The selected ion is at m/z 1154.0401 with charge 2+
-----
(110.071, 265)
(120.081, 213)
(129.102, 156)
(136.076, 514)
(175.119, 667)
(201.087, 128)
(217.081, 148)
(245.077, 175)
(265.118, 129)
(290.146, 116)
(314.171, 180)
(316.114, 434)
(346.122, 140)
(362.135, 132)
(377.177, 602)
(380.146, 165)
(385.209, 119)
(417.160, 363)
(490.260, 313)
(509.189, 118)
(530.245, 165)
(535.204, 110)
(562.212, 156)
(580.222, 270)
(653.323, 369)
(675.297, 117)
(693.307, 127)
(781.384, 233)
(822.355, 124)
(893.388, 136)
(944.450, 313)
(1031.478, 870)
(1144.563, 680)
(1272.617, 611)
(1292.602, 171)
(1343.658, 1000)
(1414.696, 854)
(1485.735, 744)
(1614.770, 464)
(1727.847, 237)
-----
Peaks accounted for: y11 at 1343.658, y8 at 1031.478, y12 at 1414.696, y13 at 1485.735, y9 at 1144.563, y1 at 175.119, y10 at 1272.617, y3 at 377.177, Imm-Y at 136.076, y14 at 1614.770, internal-DEA at 316.114, y5 at 653.323, internal-TDEA at 417.160, y4 at 490.260, y7 at 944.450, b5 at 580.222, y15 at 1727.847, y6 at 781.384, internal-EAL at 314.171, internal-DE at 245.077, b3 at 380.146, b5-H2O at 562.212, internal-TD at 217.081, internal-TDE at 346.122, b8 at 893.388, b3-H2O at 362.135, b2 at 265.118, internal-EA at 201.087, b6 at 693.307, b7 at 822.355, internal-ALEA at 385.209, b4 at 509.189, b6-H2O at 675.297, y2 at 290.146
What it could be: {"YTDEALEAAAQLSYQYISDR": "confident"}
Modifications: none | Calculated monoisotopic mass: 2306.0703 Da | Precursor mass error: -2.0 ppm | Explained intensity: 92% | Bonds covered: 18 of 19 | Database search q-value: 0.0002 | Precursor neutral mass: 2306.066 Da

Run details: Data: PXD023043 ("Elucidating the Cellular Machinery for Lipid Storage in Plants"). Species: Nicotiana benthamiana. Leaf lysate GFP-Trap affinity capture, SDS elution, stacking-gel concentration, reduction/alkylation, in-gel trypsin digestion; nanoLC (EASY-nLC 1000, PepMap C18) MS/MS on Q Exactive. Conditions of this sample: material: leaf GFP affinity capture eluate; extract: GFP-Trap pull-down, in-gel trypsin digest. Proteins were cut into peptides with trypsin. Spectra were acquired on Q Exactive.